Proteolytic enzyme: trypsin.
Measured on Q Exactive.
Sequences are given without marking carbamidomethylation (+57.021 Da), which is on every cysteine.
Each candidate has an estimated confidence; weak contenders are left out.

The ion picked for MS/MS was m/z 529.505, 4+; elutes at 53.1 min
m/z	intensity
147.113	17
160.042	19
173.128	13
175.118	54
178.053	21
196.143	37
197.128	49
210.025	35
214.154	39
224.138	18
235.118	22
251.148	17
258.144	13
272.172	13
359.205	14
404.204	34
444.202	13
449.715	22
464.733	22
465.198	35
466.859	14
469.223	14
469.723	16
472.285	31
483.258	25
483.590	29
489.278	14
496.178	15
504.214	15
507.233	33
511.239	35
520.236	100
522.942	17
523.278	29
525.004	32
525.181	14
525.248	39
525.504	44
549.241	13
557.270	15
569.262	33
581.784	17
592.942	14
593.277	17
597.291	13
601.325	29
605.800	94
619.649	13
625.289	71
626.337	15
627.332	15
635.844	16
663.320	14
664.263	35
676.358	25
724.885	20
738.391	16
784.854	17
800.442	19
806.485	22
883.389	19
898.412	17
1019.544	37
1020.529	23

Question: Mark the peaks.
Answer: y1 +R 175.12 | y2 +P 272.17 | y3 +S 359.21 | y4 +L 472.29 | y5 +E 601.33 | y6 +H 738.39 | y7 +C 898.41 | y7++ 449.72 | y9++ +SK 557.27 | y10++ +P 605.80 | y10+++ 404.20 | y11++ +D 663.32 | y13++ +DQ 784.85 | y14+++ +H 569.26 | y15+++ +A 592.94 | y16+++ +P 625.29 | y16++++ 469.22 | y10-NH3++ 597.29 | b2-H2O 224.14 | b8-H2O++ 444.20 | a2 214.15 | precursor-H2O++++ 525.00 | precursor-NH3++++ 525.25 | internal-HDQD 496.18 | internal-PAHDQ 549.24 | internal-PAHDQD 664.26 | precursor-NH3++++ M+1 525.50 | y15+++ M+1 593.28

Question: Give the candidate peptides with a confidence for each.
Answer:
1. QLPAHDQDPSKCHELSPR (99%)